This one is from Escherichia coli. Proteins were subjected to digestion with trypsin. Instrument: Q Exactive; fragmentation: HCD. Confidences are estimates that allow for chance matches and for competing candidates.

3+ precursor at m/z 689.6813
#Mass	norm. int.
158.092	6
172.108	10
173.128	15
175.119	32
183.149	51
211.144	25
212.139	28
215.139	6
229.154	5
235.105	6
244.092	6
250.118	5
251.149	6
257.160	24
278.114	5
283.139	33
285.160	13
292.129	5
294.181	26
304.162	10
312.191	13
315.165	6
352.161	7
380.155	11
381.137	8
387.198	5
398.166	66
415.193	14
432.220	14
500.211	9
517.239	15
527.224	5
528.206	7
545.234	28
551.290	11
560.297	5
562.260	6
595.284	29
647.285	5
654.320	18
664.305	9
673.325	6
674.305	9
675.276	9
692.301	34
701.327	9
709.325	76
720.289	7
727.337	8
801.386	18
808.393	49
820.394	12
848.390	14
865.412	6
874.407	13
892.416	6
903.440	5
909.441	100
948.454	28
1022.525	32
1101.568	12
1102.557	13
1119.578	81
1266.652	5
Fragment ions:
175.12 → y1
304.16 → y2
432.22 → y3
595.28 → y4
709.33 → y5
808.39 → y6
909.44 → y7
1022.53 → y8
1119.58 → y9
560.30 → y9++
1266.65 → y10
257.16 → b2
654.32 → b6
801.39 → b7
948.45 → b8
158.09 → y1-NH3
415.19 → y3-NH3
692.30 → y5-NH3
892.42 → y7-NH3
1101.57 → y9-H2O
1102.56 → y9-NH3
551.29 → y9-H2O++
820.39 → y13-NH3++
183.15 → int. PL-CO
211.14 → int. PL
215.14 → int. LT
244.09 → int. QD
250.12 → int. NY-CO
278.11 → int. NY
283.14 → int. PGQ
292.13 → int. YQ
294.18 → int. PLT-H2O
312.19 → int. PLT
315.17 → int. TVN
398.17 → int. PGQD
545.23 → int. PGQDF
Assignment: [Carbamidomethyl]-AKPGQDFFPLTVNYQER, probability 65%; alternatively AK[Carbamidomethyl]PGQDFFPLTVNYQER, probability 5%
Positional isomers that this scan does not fully resolve.
Observed mass: 2066.022 Da